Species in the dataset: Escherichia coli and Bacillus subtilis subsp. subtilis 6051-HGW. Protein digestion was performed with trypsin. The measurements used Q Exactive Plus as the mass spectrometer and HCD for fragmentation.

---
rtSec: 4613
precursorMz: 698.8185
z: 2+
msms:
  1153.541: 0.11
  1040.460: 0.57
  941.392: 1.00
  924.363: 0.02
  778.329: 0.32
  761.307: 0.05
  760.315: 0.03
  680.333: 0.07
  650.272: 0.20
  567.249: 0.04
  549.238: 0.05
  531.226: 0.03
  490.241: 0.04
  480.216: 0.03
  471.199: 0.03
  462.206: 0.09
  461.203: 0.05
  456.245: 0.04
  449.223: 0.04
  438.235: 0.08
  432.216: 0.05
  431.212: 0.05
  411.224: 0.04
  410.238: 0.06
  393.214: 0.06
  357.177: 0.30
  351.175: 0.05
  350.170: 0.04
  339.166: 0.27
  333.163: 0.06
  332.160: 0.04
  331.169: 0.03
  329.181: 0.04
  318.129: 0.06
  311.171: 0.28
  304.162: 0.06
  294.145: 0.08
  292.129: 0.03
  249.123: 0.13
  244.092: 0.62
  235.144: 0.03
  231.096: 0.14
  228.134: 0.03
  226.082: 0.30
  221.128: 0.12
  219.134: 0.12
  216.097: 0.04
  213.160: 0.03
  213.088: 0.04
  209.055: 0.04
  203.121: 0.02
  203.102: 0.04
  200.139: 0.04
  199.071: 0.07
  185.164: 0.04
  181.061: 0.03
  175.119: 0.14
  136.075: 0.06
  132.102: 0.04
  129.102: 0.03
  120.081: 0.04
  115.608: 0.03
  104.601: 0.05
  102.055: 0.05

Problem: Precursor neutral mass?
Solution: In daltons, 1395.622, from (m/z − 1.00728) × 2.

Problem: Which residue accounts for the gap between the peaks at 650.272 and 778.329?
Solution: For a gap of 128.057, the match is glutamine (Q), with residue mass 128.059.

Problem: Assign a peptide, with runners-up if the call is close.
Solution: ENIVYQC[Carbamidomethyl]WER [very high, 99%]

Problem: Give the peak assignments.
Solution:
y1 175.119
y2 304.162
y3 490.241
y4 650.272
y5 778.329
y6 941.392
y6 2+ 471.199
y7 1040.460
y8 1153.541
b2 244.092
b3 357.177
b4 456.245
y5-H2O 760.315
y5-NH3 761.307
y6-NH3 924.363
b2-H2O 226.082
b3-H2O 339.166
b4-H2O 438.235
a1 102.055
a2 216.097
a3 329.181
int IV-CO 185.164
int NI-CO 200.139
int IV 213.160
int NI 228.134
int YQ 292.129
immonium Y 136.075

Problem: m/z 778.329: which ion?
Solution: m/z 778.329 represents y5, namely the last 5 residues (QCWER), charge 1+.

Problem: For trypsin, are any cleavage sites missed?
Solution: Zero.